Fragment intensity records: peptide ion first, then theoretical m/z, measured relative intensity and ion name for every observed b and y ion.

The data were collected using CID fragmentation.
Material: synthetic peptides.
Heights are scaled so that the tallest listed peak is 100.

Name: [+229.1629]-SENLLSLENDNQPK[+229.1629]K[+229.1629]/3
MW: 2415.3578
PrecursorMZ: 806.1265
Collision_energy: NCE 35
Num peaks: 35
317.202 4 b1
367.270 1 y2++
376.276 17 y1
415.797 34 y3++
446.245 13 b2
479.826 12 y4++
536.848 100 y5++
560.288 20 b3
594.361 11 y6++
651.383 35 y7++
673.372 47 b4
715.904 11 y8++
733.534 5 y2
772.446 13 y9++
786.456 48 b5
815.962 21 y10++
830.586 70 y3
872.504 25 y11++
873.488 26 b6
929.046 12 y12++
958.645 5 y4
986.572 36 b7
1021.052 19 b14++
1050.589 10 y14++
1072.688 10 y5
1115.615 27 b8
1187.715 3 y6
1229.657 7 b9
1301.758 5 y7
1344.684 45 b10
1430.800 3 y8
1458.727 6 b11
1543.884 2 y9
1586.786 9 b12
1630.917 2 y10

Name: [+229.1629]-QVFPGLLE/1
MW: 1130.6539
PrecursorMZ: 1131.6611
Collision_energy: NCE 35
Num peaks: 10
358.229 17 b1
457.297 37 b2
528.303 12 y5
604.366 100 b3
675.371 11 y6
701.418 3 b4
758.440 16 b5
774.440 2 y7
871.524 61 b6
984.608 82 b7

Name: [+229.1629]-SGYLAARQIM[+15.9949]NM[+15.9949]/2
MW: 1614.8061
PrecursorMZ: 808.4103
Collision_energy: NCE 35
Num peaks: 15
427.132 9 y3
537.287 18 b3
538.806 9 b8++
595.348 18 b9++
650.371 36 b4
668.866 36 b10++
721.408 55 b5
725.887 100 b11++
792.445 27 b6
895.412 9 y7
948.546 18 b7
966.450 18 y8
1079.534 9 y9
1189.689 18 b9
1299.618 9 y11

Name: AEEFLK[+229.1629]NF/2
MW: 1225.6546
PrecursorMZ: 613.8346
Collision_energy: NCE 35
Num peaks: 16
201.087 9 b2
280.129 31 y2
330.130 18 b3
375.739 6 y4++
449.273 17 y5++
474.274 43 b6++
477.198 17 b4
513.795 47 y6++
531.295 100 b7++
578.316 22 y7++
590.282 65 b5
637.387 77 y3
750.471 51 y4
897.540 23 y5
947.540 98 b6
1026.582 7 y6

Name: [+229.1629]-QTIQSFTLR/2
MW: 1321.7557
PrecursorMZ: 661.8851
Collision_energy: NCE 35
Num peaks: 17
288.203 6 y2
358.229 48 b1
376.208 3 y6++
389.251 6 y3
432.751 3 y7++
459.276 33 b2
536.319 8 y4
572.361 37 b3
623.351 25 y5
700.419 60 b4
751.410 35 y6
787.451 29 b5
864.494 41 y7
934.520 28 b6
965.541 100 y8
1035.567 44 b7
1148.651 27 b8

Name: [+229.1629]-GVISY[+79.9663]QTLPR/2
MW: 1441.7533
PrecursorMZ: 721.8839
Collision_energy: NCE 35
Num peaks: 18
272.172 100 y2
287.192 27 b1
385.256 21 y3
386.260 67 b2
486.303 17 y4
499.344 55 b3
529.258 5 y8++
586.376 18 b4
614.362 8 y5
829.406 9 b5
857.392 11 y6
944.424 63 y7
957.464 25 b6
1057.508 83 y8
1058.512 53 b7
1156.576 16 y9
1171.596 71 b8
1268.649 12 b9

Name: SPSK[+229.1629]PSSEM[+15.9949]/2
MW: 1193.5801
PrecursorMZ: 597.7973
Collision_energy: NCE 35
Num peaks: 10
450.753 2 b7++
462.239 1 y6++
505.755 3 y7++
515.274 11 b8++
554.281 1 y8++
566.213 100 y5
629.382 16 b4
813.467 1 b6
900.499 1 b7
1029.541 2 b8

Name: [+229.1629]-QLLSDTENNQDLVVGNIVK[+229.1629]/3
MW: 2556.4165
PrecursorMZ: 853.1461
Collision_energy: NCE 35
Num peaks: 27
358.229 3 b1
376.276 48 y1
429.784 6 y6++
471.313 6 b2
475.344 100 y2
584.397 23 b3
588.428 13 y3
657.403 6 y10++
671.429 10 b4
702.471 26 y4
714.425 6 y11++
759.493 77 y5
771.446 10 y12++
786.456 13 b5
835.967 39 y13++
858.561 16 y6
886.491 6 y14++
887.504 10 b6
957.629 13 y7
1016.546 13 b7
1044.063 13 y17++
1070.714 3 y8
1130.589 10 b8
1185.740 3 y9
1244.632 3 b9
1487.718 3 b11
1699.870 3 b13

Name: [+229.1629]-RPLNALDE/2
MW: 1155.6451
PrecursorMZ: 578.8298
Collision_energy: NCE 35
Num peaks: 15
263.087 3 y2
355.729 5 b4++
376.171 1 y3
386.271 6 b1
391.248 9 b5++
447.209 8 y4
447.790 21 b6++
505.303 100 b7++
561.251 10 y5
596.408 1 b3
710.451 1 b4
771.388 4 y7
781.488 5 b5
894.572 4 b6
1009.599 1 b7

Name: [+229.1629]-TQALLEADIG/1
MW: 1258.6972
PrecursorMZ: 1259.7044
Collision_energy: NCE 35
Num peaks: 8
459.276 4 b2
530.314 10 b3
643.398 21 b4
756.482 26 b5
885.524 38 b6
956.561 25 b7
1071.588 100 b8
1184.672 55 b9